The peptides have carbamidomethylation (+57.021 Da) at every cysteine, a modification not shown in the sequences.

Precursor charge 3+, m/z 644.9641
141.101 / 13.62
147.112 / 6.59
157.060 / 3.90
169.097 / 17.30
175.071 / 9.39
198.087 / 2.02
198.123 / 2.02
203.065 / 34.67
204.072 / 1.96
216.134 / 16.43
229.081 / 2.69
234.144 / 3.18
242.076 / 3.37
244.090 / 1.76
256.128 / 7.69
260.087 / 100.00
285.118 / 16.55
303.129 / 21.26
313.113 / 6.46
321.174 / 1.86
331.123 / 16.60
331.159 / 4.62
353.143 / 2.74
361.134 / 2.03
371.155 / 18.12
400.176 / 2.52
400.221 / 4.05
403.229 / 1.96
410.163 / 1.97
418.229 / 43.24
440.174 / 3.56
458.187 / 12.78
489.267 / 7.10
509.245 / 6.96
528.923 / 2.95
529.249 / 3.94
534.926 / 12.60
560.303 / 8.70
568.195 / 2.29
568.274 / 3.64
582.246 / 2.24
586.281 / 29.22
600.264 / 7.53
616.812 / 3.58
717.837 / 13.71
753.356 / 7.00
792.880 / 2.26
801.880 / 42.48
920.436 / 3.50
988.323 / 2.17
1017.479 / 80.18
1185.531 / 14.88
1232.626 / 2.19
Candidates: {"SDGAPASDSKPGSSEAAPSSK": "secure, 99%"}
Elemental formula: C77H125N23O35
Theoretical neutral mass: 1931.8708 Da
Error: -0.2 ppm
Intensity explained: 85%
Bond coverage: 14 of 20
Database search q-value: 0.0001
Residues the ladder does not order: S1-D2, S7-D8, S9-K10, G12-E15
What each peak is:
internal AP-CO	141.101
y1	147.112
internal AP	169.097
a2	175.071
b2	203.065
y2-H2O	216.134
y2	234.144
b3-H2O	242.076
internal DGA	244.090
internal PAS	256.128
b3	260.087
a4	303.129
b4-H2O	313.113
y3	321.174
b4	331.123
internal DSK	331.159
internal ASDS	361.134
internal PASD	371.155
y4-H2O	400.221
b5-H2O	410.163
y4	418.229
internal PASDS	458.187
y5	489.267
y11++	509.245
y6	560.303
internal PASDSK	586.281
y13++	616.812
y15++	717.837
y16++	753.356
y17-H2O++	792.880
y17++	801.880
y10	920.436
y11	1017.479

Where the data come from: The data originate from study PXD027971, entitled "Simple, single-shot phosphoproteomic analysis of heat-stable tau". Species in the dataset: Macaca mulatta and Rattus norvegicus. The proteins underwent trypsin digestion. The spectra were recorded on Q Exactive.